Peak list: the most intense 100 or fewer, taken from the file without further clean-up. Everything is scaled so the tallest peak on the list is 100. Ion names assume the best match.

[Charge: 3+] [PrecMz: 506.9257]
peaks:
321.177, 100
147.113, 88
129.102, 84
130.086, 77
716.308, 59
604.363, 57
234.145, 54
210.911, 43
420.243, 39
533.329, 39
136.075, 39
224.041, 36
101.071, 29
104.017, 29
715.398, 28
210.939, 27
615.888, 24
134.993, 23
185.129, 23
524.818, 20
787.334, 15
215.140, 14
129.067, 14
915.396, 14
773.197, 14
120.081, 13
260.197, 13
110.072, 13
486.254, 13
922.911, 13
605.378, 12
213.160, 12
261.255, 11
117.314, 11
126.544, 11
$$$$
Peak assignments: 321.177 is y3, 147.113 is y1, 129.102 is y1-18, 130.086 is y1-17, 716.308 is b6, 604.363 is y6, 234.145 is y2, 420.243 is y4, 533.329 is y5, 101.071 is imm Q, 715.398 is y7-17, 185.129 is internal-AL, 787.334 is b7, 915.396 is b8, 486.254 is b4, 213.160 is internal-LV
Peptide: KDIEDDAQALVSSK (99%)
Mods: none
Error: -1.3 ppm
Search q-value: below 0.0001
Protein match: Two-component system WalR/WalK regulatory protein YycI (yycI, Q45612)
Protein's organism: Bacillus subtilis
Order not fixed by the main ion series: K1-E4

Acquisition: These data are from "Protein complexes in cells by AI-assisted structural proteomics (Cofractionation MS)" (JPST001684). Biological source: Bacillus subtilis subsp. subtilis str. 168. Sample conditions: strain: 168. Proteins were proteolysed with trypsin. Mass spectrometer used: Q Exactive.